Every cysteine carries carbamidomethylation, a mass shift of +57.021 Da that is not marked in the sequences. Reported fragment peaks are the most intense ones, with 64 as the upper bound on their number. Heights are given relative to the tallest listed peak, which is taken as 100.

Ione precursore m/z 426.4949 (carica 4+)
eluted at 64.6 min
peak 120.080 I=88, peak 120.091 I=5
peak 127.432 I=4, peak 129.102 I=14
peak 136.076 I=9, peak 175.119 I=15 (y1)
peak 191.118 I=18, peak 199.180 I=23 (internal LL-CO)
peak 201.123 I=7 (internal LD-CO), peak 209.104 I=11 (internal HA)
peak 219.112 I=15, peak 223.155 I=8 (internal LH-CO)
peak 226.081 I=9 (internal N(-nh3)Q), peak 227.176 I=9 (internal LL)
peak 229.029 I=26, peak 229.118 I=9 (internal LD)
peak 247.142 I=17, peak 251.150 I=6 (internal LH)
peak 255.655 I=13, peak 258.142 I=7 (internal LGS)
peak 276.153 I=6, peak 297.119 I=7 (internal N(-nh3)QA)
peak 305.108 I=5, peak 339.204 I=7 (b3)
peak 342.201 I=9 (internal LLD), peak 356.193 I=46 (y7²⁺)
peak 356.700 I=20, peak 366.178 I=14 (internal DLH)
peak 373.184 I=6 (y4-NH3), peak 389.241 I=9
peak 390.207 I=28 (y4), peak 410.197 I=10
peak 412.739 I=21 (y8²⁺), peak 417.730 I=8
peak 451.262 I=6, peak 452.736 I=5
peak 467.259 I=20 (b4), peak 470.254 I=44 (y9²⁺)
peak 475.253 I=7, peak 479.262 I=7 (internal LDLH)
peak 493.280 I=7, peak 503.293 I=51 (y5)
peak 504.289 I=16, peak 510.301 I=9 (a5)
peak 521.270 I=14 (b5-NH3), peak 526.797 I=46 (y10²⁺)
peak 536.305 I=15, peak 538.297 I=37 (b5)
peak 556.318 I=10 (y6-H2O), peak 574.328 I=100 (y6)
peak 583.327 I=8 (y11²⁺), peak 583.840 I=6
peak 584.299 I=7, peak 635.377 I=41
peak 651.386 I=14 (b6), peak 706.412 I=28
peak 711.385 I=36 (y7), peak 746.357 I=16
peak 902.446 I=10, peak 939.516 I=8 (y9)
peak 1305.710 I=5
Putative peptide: KLN(-nh3)QALLDLHALGSAR (55%); alternatively KLNQ(-nh3)ALLDLHALGSAR (15%)
Localization is not certain.
Neutral mass: 1701.950 Da

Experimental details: The biological source of the sample is Homo sapiens. The sample: material: frontal cortex; clinical group: Alzheimer's disease. The protease used was trypsin. The mass spectrometer used was Orbitrap Eclipse, with HCD as the fragmentation method.